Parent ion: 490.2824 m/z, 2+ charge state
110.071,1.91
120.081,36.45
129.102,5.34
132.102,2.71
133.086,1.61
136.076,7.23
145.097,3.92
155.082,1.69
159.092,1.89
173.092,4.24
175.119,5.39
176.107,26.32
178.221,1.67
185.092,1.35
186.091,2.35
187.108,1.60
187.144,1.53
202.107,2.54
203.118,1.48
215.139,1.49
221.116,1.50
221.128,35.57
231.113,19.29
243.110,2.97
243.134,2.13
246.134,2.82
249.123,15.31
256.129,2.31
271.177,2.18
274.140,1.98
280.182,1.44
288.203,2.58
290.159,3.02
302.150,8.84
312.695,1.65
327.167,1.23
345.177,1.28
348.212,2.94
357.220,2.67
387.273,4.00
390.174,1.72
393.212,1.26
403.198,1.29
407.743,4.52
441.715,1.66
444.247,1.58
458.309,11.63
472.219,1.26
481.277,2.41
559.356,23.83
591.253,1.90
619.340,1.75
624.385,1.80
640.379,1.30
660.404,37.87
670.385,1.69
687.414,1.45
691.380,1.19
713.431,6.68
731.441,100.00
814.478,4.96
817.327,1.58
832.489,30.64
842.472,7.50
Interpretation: FTATTAVIR
Chance of being right: 99%
PTMs: none; Elemental formula: C44H74N12O13; Precursor error: +0.4 ppm; Explained intensity: 78%; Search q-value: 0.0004; Organism: Homo sapiens; Neutral mass: 978.550 Da; Residues whose order the peaks leave open: none
Ion assignments:
y7 731.441
y6 660.404
imm. F 120.081
a2 221.128
y8 832.489
y5 559.356
b2-H2O 231.113
b2 249.123
y4 458.309
b3-H2O 302.150
y7-H2O 713.431
y1 175.119
y8-H2O 814.478
y8-H2O^2+ 407.743
internal TA 173.092
y3 387.273
internal TA-CO 145.097
y7-H2O^2+ 357.220
y2 288.203
p-H2O^2+ 481.277
internal TAT-H2O 256.129
y2-NH3 271.177
internal TAT 274.140
internal TA-H2O 155.082
y5^2+ 280.182
b4-H2O 403.198
internal ATTA 345.177

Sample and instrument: The biological material was derived from Homo sapiens. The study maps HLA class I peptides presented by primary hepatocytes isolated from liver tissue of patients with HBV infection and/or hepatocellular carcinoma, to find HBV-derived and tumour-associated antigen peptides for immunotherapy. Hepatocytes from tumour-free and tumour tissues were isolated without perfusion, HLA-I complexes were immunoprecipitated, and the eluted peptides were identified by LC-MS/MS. Sample details: extract: HLA-I bound peptides (immunoprecipitation). No protease was added before measurement. Instrument: Orbitrap Fusion Lumos (fragmentation by HCD).